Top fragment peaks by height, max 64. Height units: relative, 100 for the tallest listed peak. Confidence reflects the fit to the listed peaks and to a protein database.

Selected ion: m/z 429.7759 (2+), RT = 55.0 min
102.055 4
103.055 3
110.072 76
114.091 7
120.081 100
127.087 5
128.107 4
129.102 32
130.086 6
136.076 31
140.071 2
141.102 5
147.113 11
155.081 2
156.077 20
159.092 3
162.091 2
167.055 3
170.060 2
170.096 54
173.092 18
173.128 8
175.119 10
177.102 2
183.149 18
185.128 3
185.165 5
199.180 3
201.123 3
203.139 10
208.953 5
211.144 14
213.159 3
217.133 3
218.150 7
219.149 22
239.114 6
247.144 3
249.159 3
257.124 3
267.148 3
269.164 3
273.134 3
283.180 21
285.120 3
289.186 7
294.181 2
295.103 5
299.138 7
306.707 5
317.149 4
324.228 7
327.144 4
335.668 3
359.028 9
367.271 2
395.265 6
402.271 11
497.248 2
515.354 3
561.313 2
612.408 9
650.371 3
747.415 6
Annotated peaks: 147.11 y1, 218.15 y2, 289.19 y3, 402.27 y4, 515.35 y5, 612.41 y6, 306.71 y6++, 247.14 b2, 129.10 y1-H2O, 130.09 y1-NH3, 201.12 y2-NH3, 219.15 a2, 324.23 internal-PIL, 395.27 internal-PILA, 120.08 imm(F)
Suggested sequence: VFPILAAK (0.95)
Mods: none | Molecular formula: C43H71N9O9 | Theoretical neutral mass: 857.5375 Da | Precursor error: -0.3 ppm | Explained intensity: 36% | Backbone bonds with an ion: 6 of 7 | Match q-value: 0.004 | From protein: Programmed cell death 6-interacting protein (PDCD6IP, A0A3Q2HWB5) | Location: 241-248 | Organism: Equus caballus | Peptide ends: one end was not made by the enzyme

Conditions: The sample was sourced from Equus caballus. Experimental condition: material: synovial fluid; extract: ProteoMiner depleted. The digesting enzyme was trypsin. The mass spectrometer used for acquisition was Q Exactive.